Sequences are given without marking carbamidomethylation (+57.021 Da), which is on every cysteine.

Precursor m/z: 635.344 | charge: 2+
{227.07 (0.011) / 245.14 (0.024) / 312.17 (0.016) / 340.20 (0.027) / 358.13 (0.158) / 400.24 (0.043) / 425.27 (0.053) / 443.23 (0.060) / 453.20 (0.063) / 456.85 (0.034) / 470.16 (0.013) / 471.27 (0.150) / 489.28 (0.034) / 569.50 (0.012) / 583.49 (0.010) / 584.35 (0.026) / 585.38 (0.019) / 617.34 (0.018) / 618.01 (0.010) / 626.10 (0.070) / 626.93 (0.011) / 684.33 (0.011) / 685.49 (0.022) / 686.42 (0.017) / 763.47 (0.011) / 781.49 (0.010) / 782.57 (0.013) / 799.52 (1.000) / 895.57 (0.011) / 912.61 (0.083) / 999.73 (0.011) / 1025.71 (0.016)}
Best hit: EDIIPNVNISR
Match probability: 99%
Close rivals: n/a
PTMs: none
Calculated mass: 1268.6725 Da
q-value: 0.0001
Measured neutral mass: 1268.673 Da
Order taken from the database: E1-I3, P5-V7, N8-R11
Fragment ions:
{227.07 (0.011) <?> / 245.14 (0.024) <?> / 312.17 (0.016) <?> / 340.20 (0.027) <b3-H2O> / 358.13 (0.158) <b3> / 400.24 (0.043) <y7²⁺> / 425.27 (0.053) <?> / 443.23 (0.060) <a4> / 453.20 (0.063) <b4-H2O> / 456.85 (0.034) <y8²⁺> / 470.16 (0.013) <?> / 471.27 (0.150) <b4> / 489.28 (0.034) <y4> / 569.50 (0.012) <?> / 583.49 (0.010) <?> / 584.35 (0.026) <?> / 585.38 (0.019) <?> / 617.34 (0.018) <?> / 618.01 (0.010) <?> / 626.10 (0.070) <?> / 626.93 (0.011) <?> / 684.33 (0.011) <?> / 685.49 (0.022) <y6-NH3> / 686.42 (0.017) <?> / 763.47 (0.011) <b7-H2O> / 781.49 (0.010) <?> / 782.57 (0.013) <?> / 799.52 (1.000) <y7> / 895.57 (0.011) <?> / 912.61 (0.083) <y8> / 999.73 (0.011) <?> / 1025.71 (0.016) <?>}

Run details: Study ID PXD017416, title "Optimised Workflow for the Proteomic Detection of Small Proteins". Sample organism: Bacillus subtilis subsp. subtilis str. 168. The sample: strain: 168 trp+; material: cells; extract: trypsin digest; method: LTQ Orbitrap Elite, CID. Protein cleavage by trypsin. Fragmentation was carried out by CID. Fragment masses are of low resolution, good to about 0.5 m/z.